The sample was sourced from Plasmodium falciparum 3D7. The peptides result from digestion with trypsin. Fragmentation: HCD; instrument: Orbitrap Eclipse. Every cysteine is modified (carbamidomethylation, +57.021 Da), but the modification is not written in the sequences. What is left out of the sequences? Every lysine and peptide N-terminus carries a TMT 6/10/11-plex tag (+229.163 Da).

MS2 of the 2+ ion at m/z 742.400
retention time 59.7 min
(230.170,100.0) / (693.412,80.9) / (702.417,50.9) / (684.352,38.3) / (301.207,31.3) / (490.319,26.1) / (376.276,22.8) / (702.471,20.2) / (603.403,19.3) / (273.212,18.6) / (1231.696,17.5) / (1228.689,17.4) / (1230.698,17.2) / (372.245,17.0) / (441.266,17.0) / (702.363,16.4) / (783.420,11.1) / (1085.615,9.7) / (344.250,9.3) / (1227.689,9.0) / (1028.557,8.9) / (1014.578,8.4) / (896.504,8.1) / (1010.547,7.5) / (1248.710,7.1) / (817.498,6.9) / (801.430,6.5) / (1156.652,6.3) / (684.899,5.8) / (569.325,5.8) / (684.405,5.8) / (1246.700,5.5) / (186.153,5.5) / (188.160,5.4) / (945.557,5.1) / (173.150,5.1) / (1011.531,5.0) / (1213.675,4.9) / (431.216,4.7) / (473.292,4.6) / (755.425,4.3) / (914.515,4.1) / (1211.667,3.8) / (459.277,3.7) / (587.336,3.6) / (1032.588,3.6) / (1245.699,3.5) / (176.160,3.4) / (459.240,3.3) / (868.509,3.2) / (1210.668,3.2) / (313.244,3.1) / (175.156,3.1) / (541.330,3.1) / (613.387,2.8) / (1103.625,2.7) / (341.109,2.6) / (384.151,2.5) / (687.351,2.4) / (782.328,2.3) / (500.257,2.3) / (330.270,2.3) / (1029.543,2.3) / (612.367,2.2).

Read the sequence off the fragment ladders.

The precursor is at m/z 742.400, its charge is 2+, and its neutral mass is 1482.785 Da.

y-ion series, C-terminus onward, starting at 19.018 (water plus a proton):
y1 376.276: +357.258 = K(+229.16)
y2 490.319: +114.043 = N
y3 603.403: +113.084 = L/I
y4 702.471: +99.068 = V
y5 817.498: +115.027 = D
y6 945.557: +128.059 = Q
Spacing between the final y ion and MH+: 538.24 = a stretch of undetermined residues

From a start of one proton (1.007), the b ions read from the N-terminal end:
b1 301.207: +300.200 = A with the terminal +229.16
b2 372.245: +71.038 = A
b 782.328: +410.083 = a stretch of undetermined residues

Across the two ladders, b 372.245 to the complement of y 945.557: 167.00 = S(+79.97)

It matches AAS(ph)QDVLNK, which is 1482.785 Da by calculation. Caveat: nothing in these steps tells L from I.

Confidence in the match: almost certain
Ion assignments: 230.17 tag ion, 273.21 a1, 301.21 b1, 344.25 a2, 372.25 b2, 376.28 y1, 441.27 b3-H3PO4, 473.29 y2-NH3, 490.32 y2, 569.33 b4-H3PO4, 603.40 y3, 684.35 b5-H3PO4, 693.41 prec-H3PO4^2, 702.47 y4, 782.33 b5, 783.42 b6-H3PO4, 817.50 y5, 896.50 b7-H3PO4, 945.56 y6, 1010.55 b8-H3PO4, 1014.58 y7-H3PO4, 1085.62 y8-H3PO4